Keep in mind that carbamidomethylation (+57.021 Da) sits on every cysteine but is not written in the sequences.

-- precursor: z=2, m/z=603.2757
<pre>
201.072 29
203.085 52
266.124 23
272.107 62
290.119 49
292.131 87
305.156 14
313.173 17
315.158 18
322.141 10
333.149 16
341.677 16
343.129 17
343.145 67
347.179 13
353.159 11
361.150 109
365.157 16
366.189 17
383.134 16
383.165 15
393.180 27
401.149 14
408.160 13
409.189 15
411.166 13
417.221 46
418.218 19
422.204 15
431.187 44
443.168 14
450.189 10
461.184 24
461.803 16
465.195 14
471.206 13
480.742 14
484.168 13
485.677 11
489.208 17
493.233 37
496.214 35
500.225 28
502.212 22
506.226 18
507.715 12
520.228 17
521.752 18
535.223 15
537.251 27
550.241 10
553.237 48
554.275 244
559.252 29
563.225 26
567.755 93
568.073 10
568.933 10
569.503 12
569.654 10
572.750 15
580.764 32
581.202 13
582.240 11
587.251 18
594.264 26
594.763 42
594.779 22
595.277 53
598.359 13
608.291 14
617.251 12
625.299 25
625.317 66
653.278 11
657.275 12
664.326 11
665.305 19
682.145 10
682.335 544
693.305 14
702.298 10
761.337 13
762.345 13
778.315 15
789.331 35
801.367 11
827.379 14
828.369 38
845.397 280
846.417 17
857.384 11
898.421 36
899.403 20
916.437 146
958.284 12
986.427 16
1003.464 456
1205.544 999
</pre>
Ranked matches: {"AMSAYGAHNQR": "99%"}
Chemical formula: C49H76N18O16S
Monoisotopic mass: 1204.5407 Da
Precursor error: -3.2 ppm
Explained intensity: 74%
Backbone bonds with an ion: 8 of 10
Organism: Akkermansia muciniphila
Observed mass: 1204.537 Da
Peak labels: y3 +NQR at 417.22; y4 +H at 554.28; y5 +A at 625.32; y6 +G at 682.34; y6 2+ at 341.68; y7 +Y at 845.40; y8 +A at 916.44; y9 +S at 1003.46; y10 2+ +M at 567.76; b2 +AM at 203.09; b3 +S at 290.12; b4 +A at 361.15; b8 at 789.33; y4-NH3 at 537.25; y5-NH3 at 608.29; y6-NH3 at 665.31; y7-NH3 at 828.37; y8-NH3 at 899.40; y9-NH3 at 986.43; y9-H2O 2+ at 493.23; y10-NH3 2+ at 559.25; b3-H2O at 272.11; b4-H2O at 343.15; b6-H2O at 563.23; b10-NH3 2+ at 507.72; a8 at 761.34; parent-H2O 2+ at 594.26; parent-NH3 2+ at 594.76; parent at 1205.54; internal GAH at 266.12

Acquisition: Species: Akkermansia muciniphila ATCC BAA-835. Conditions of this sample: strain: ATCC BAA-835; treatment: monoculture; medium: BHI base medium; material: cell pellet; time: 24 h. The protease here was trypsin. Measurements were performed with timsTOF Pro as the instrument.